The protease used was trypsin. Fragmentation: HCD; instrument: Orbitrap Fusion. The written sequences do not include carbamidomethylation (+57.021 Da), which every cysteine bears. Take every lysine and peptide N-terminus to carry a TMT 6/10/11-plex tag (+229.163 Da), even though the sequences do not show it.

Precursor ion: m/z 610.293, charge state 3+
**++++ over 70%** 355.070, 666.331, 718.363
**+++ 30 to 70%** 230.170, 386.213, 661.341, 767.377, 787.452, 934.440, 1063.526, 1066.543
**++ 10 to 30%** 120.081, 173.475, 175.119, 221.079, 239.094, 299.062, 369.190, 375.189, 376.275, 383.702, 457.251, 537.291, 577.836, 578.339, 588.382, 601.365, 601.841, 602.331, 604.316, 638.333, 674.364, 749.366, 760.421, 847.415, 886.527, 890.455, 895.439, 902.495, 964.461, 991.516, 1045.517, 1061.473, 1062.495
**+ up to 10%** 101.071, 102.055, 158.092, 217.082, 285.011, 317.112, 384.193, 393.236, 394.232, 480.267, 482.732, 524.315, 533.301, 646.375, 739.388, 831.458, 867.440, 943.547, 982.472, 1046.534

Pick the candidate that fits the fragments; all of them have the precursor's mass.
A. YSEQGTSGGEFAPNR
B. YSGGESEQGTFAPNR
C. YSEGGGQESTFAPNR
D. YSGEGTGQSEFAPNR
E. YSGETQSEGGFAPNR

The answer is E, YSGETQSEGGFAPNR. The b and y ion matches total 10 for A, 8 for B, 7 for C, 8 for D and 16 for E.

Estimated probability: 0.99
Peak assignments: 175.119 y1+ | 386.213 y3+ | 457.251 y4+ | 604.316 y5+ | 661.341 y6+ | 718.363 y7+ | 847.415 y8+ | 934.440 y9+ | 1062.495 y10+ | 393.236 b1+ | 480.267 b2+ | 537.291 b3+ | 666.331 b4+ | 767.377 b5+ | 895.439 b6+ | 982.472 b7+ | 158.092 y1-NH3+ | 369.190 y3-NH3+ | 749.366 b5-H2O+ | 964.461 b7-H2O+ | 638.333 a4+ | 739.388 a5+ | 867.440 a6+ | 217.082 internal SE | 101.071 Q immonium | 102.055 E immonium | 120.081 F immonium | 230.170 tag ion